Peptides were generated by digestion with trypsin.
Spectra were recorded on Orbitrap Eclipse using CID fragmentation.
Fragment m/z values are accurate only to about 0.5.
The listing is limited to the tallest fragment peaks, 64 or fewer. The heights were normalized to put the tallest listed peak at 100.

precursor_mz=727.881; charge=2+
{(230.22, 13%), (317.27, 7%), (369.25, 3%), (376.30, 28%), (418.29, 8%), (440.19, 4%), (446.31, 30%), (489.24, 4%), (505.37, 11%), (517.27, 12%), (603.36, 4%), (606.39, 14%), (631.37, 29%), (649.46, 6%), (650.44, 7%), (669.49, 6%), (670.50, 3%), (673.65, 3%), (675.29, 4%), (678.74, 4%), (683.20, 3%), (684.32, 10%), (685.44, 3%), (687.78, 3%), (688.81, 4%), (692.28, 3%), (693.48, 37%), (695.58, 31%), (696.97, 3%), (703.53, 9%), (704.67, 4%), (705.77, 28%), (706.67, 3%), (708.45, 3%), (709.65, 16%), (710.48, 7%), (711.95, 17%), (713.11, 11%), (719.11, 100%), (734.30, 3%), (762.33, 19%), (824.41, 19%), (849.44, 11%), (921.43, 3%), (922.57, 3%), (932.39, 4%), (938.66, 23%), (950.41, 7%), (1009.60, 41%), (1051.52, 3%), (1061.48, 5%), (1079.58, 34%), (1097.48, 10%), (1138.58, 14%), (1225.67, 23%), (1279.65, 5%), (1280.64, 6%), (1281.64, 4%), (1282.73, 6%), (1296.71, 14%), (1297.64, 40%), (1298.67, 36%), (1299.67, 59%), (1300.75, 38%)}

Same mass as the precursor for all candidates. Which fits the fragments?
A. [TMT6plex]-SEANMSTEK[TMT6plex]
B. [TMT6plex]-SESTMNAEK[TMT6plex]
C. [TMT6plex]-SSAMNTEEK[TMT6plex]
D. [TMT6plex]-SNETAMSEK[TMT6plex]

The peptide is [TMT6plex]-SEANMSTEK[TMT6plex] (A).

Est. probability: 0.99
Labelled peaks:
719.11 p-18^2
1009.60 y7
693.48 y4
1079.58 b8
446.31 b2
631.37 b4
376.30 y1
938.66 y6
762.33 b5
824.41 y5
1138.58 y8
606.39 y3
517.27 b3
505.37 y2
849.44 b6
418.29 a2
317.27 b1
950.41 b7
1061.48 b8-18
489.24 a3
603.36 a4
932.39 b7-18
922.57 a7
921.43 y6-17
1051.52 a8